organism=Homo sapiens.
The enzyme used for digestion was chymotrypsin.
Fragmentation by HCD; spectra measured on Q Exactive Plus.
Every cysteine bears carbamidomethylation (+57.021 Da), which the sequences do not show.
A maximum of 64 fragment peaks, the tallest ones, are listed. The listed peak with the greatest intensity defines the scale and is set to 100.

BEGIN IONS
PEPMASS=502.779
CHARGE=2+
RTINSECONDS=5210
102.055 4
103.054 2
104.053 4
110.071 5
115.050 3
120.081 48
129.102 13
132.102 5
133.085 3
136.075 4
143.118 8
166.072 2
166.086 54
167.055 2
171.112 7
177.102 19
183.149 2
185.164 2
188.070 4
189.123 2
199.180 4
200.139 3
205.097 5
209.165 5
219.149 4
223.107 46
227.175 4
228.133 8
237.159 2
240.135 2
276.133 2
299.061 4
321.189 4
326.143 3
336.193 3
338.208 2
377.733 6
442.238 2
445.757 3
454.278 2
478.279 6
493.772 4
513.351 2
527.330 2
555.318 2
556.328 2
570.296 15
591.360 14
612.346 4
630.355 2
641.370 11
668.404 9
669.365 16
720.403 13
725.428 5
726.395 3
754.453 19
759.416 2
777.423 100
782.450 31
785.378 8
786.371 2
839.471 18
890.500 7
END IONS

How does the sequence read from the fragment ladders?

Precursor m/z 502.779 at 2+ works out to 1003.543 Da neutral mass.

From the C-terminus, the y series, with water plus one proton (19.018) as its origin:
y1 166.086: +147.068 = F
y2 223.107: +57.021 = G
y3 336.193: +113.086 = L/I
y5 591.360: +255.167 = possibly R + V
y6 720.403: +129.043 = E
y7 777.423: +57.020 = G
y8 890.500: +113.077 = L/I
Between the last y ion and the whole peptide (MH+): 114.05 = possibly N, or G + G

Take a proton (1.007) as the start and read the b series from the N-terminus:
b 115.050: +114.043 = possibly N, or G + G
b 228.133: +113.083 = L/I
b 570.296: +342.163 = possibly R + W
b 669.365: +99.069 = V
b 782.450: +113.085 = L/I
b 839.471: +57.021 = G
The last b ion falls 147.07 short of MH+ minus water, which corresponds to F

From b 570.296, y 591.360 and the neutral mass: 156.10 = R

These singly charged ions give only part of the sequence: <gap 114.043>LGERVLGF. Any L could be I.

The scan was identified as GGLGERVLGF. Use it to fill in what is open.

114.043: GG, 114.043 by calculation
The whole peptide comes to 1003.545 Da, against 1003.543 measured.

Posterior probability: 0.99
Peak identities:
102.055 imm. E
115.050 b2
120.081 imm. F
143.118 internal-GL-CO
166.086 y1
171.112 internal-GL
200.139 a3
205.097 y2-H2O
223.107 y2
228.133 b3
336.193 y3
442.238 internal-GERV
445.757 y8(2+)
493.772 parent-H2O(2+)
570.296 b6
591.360 y5
641.370 a7
669.365 b7
720.403 y6
754.453 a8
759.416 y7-H2O
777.423 y7
782.450 b8
839.471 b9
890.500 y8